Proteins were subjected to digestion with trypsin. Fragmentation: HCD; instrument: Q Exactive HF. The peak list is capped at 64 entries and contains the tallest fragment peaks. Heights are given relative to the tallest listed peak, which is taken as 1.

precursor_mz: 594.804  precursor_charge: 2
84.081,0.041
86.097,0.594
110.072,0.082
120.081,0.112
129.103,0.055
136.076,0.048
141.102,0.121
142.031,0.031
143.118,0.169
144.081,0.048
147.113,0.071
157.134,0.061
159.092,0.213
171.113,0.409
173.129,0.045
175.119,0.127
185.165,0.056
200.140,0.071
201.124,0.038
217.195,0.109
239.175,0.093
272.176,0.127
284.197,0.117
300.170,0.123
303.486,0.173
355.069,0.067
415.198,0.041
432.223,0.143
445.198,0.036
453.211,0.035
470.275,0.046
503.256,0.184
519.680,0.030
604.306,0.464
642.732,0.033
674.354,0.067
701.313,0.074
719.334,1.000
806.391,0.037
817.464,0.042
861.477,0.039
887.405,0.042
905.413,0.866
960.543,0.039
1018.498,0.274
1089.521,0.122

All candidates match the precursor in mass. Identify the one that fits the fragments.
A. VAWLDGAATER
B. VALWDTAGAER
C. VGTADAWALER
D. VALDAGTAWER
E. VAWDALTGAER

B

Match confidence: 0.99
Peak identities:
  86.097 imm. L/I
  143.118 a2
  159.092 imm. W
  171.113 b2
  175.119 y1
  272.176 internal LW-CO
  284.197 b3
  300.170 internal LW
  415.198 y4-NH3
  432.223 y4
  453.211 y8++
  470.275 b4
  503.256 y5
  604.306 y6
  719.334 y7
  887.405 y8-H2O
  905.413 y8
  1018.498 y9
  1089.521 y10